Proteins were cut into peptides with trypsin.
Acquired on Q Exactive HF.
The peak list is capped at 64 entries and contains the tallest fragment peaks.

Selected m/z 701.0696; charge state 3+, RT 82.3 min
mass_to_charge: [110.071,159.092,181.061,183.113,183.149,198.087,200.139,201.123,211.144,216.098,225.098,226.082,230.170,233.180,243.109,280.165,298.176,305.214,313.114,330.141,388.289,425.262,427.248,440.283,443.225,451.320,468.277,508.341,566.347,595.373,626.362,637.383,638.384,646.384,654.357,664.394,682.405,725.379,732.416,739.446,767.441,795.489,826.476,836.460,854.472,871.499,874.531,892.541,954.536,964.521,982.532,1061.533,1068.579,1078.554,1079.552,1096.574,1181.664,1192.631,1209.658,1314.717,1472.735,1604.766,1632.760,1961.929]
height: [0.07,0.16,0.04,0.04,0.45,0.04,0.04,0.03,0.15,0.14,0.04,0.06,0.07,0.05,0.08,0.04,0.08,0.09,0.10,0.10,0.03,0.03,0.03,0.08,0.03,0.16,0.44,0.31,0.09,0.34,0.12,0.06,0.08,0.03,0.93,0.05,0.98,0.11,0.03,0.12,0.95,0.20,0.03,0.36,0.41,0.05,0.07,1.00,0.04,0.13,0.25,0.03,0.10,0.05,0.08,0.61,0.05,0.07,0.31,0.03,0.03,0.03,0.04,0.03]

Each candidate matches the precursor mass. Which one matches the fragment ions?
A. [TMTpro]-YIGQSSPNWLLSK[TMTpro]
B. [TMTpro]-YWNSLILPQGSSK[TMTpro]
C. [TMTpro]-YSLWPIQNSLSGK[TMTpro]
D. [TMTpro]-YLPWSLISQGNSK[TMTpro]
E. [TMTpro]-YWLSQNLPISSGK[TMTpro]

E - [TMTpro]-YWLSQNLPISSGK[TMTpro].

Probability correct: 99%
Peak labels:
mz,ion
892.541,y6
682.405,y4
767.441,b3
654.357,b2
1096.574,b6
183.149,internal LP-CO
468.277,b1
854.472,b4
836.460,b4-H2O
595.373,y3
508.341,y2
1209.658,b7
982.532,b5
795.489,y5
159.092,W immonium
451.320,y1
211.144,internal LP
216.098,internal SQ
964.521,b5-H2O
739.446,a3
626.362,a2
330.141,internal SQN
1068.579,a6
305.214,intact tag
440.283,a1
243.109,internal QN
298.176,internal PIS
1079.552,b6-NH3
1192.631,b7-NH3
874.531,y6-H2O
1181.664,a7
664.394,y4-H2O
1078.554,b6-H2O
183.113,internal LS-H2O
280.165,internal PIS-H2O
198.087,internal SQ-H2O
954.536,a5
201.123,internal LS
443.225,internal LSQN
826.476,a4